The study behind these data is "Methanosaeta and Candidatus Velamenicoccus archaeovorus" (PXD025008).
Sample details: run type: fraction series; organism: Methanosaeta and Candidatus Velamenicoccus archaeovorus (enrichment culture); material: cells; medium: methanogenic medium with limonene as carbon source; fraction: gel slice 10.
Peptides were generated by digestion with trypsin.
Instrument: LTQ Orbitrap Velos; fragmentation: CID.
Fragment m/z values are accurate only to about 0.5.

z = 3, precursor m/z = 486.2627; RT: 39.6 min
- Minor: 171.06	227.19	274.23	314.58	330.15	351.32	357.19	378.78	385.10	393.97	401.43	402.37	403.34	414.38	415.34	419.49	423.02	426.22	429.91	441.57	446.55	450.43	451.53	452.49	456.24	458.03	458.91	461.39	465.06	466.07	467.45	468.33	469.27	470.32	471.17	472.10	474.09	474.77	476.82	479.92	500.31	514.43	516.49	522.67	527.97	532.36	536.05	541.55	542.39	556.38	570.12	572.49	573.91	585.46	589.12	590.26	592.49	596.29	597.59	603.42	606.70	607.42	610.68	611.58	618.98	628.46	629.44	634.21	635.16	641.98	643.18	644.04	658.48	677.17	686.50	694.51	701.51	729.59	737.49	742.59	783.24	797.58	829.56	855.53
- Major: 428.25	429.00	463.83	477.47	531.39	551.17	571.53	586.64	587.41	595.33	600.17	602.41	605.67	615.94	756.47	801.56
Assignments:
ion	m/z
b2	227.19
y2	274.23
y3	403.34
b8++	428.25
b9++	463.83
y8-H2O++	470.32
b5	500.31
y4	531.39
y4 isotope	532.36
y5	602.41
y5 isotope	603.42
y11++	615.94
b6	628.46
y6	701.51
b7	756.47
y7	829.56
b8	855.53
Match: LIDSAQQVAQEVR
Confidence: 99%
Mods: none; Molecular formula: C61H105N19O22; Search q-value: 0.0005; Stretches of unproven order: D3-A5, V12-R13